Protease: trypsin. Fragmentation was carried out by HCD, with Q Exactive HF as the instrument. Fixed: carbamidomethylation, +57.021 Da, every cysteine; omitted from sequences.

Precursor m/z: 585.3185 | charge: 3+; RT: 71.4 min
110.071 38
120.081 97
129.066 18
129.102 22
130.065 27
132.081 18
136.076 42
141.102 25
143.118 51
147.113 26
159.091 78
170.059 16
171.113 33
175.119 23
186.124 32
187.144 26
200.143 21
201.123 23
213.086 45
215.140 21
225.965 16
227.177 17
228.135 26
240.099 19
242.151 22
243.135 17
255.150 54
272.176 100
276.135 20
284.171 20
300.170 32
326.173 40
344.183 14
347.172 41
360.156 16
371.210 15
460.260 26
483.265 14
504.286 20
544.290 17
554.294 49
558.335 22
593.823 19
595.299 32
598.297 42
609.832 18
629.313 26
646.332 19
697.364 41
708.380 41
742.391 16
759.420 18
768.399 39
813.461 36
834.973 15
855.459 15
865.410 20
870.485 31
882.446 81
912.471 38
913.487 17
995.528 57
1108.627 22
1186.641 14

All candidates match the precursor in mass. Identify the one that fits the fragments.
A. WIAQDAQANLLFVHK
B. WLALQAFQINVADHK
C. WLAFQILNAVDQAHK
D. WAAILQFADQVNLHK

Candidate C.

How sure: very high, 99%
Matched peaks:
147.113	y1
284.171	y2
483.265	y4
598.297	y5
697.364	y6
768.399	y7
882.446	y8
995.528	y9
1108.627	y10
300.170	b2
371.210	b3
646.332	b5
759.420	b6
129.102	y1-H2O
865.410	y8-NH3
609.832	y11-H2O^2
629.313	b5-NH3
742.391	b6-NH3
272.176	a2
143.118	internal AV-CO
171.113	internal AV
227.177	internal IL
228.135	internal LN
242.151	internal QI
276.135	internal FQ
347.172	internal AFQ
460.260	internal LAFQ
110.071	Imm-H
120.081	Imm-F
159.091	Imm-W